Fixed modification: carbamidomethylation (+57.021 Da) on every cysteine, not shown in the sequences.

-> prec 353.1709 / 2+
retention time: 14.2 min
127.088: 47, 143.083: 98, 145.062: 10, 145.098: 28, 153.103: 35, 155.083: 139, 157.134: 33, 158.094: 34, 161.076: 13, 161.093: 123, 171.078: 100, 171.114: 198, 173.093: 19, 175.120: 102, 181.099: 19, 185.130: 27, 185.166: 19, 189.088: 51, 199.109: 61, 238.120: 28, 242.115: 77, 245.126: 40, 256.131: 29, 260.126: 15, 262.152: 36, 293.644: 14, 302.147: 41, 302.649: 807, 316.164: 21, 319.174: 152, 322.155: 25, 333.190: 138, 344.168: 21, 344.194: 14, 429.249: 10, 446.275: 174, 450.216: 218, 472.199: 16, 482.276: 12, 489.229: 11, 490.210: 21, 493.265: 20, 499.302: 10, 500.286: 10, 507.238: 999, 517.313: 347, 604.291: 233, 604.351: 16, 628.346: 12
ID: TPGMGSR
Posterior probability: 0.99
Other candidates: none close
Modified residues: none
Elemental formula: C27H48N10O10S
Calculated mass: 704.3276 Da
Precursor mass error: -0.4 ppm
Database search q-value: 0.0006
Taxon: Trichoplusia ni
Order taken from the database: none
Identified fragments: [(175.120, "y1 +R"), (262.152, "y2 +S"), (319.174, "y3 +G"), (450.216, "y4 +M"), (507.238, "y5 +G"), (604.291, "y6 +P"), (302.649, "y6^2"), (199.109, "b2 +TP"), (256.131, "b3 +G"), (158.094, "y1-NH3"), (245.126, "y2-NH3"), (302.147, "y3-NH3"), (489.229, "y5-H2O"), (490.210, "y5-NH3"), (293.644, "y6-H2O^2"), (181.099, "b2-H2O"), (238.120, "b3-H2O"), (171.114, "a2"), (344.168, "prec-H2O^2"), (127.088, "internal PG-CO"), (145.062, "internal GS"), (155.083, "internal PG")]

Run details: In terms of species, the sample is from Trichoplusia ni. Conditions of this sample: strain: High Five cells; material: purified recombinant human UBR4/KCMF1/CALM1 complex with copurified insect proteins; extract: HisTrap affinity and size-exclusion purification. Digested with trypsin. The fragmentation method was HCD, and the measurements were made on Orbitrap Exploris 480.